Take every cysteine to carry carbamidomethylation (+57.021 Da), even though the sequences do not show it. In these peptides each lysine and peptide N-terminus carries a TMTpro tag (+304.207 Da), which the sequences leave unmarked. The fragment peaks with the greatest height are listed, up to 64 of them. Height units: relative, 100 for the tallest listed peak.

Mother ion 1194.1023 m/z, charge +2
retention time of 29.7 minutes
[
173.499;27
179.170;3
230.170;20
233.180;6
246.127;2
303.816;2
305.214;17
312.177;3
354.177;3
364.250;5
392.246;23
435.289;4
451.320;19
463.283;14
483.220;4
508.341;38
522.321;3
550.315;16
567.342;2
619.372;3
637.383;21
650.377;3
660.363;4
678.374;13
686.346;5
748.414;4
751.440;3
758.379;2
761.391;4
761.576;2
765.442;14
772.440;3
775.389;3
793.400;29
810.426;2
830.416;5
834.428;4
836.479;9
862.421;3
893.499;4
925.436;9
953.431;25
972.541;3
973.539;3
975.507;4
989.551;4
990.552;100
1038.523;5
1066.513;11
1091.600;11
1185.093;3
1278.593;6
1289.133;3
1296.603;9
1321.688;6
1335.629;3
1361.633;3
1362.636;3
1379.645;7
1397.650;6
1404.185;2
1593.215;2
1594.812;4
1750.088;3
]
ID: SASQDCIETTPGAQEGK
ID confidence: 0.99
Modifications: only the fixed ones
Elemental formula: C86[13C]14H165N23[15N]4O37S
Mass error: -1.3 ppm
Source protein: Amyloid-beta A4 precursor protein-binding family A member 2 (Apba2, O35431)
Taxon: Rattus norvegicus
Measured neutral mass: 2386.190 Da
Order not fixed by the main ion series: E8-T9
Explained peaks:
y1 451.320
y2 508.341
y3 637.383
y4 765.442
y5 836.479
y6 893.499
y7 990.552
y8 1091.600
y10 1321.688
y12 1594.812
b1 392.246
b2 463.283
b3 550.315
b4 678.374
b5 793.400
b6 953.431
b7 1066.513
b9 1296.603
b10 1397.650
y3-H2O 619.372
y4-NH3 748.414
y7-H2O 972.541
b4-H2O 660.363
b5-H2O 775.389
b9-H2O 1278.593
b10-H2O 1379.645
a1 364.250
a2 435.289
a3 522.321
a4 650.377
a6 925.436
a7 1038.523
p-H2O²⁺ 1185.093
internal PGAQ 354.177
internal PGAQE 483.220
tag ion 305.214
y7-H2O isotope 973.539

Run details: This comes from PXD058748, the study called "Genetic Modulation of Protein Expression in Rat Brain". Sample source (organism): Rattus norvegicus. The sample: material: whole brain. Protease used: trypsin. Acquisition details: instrument Orbitrap Fusion, fragmentation HCD.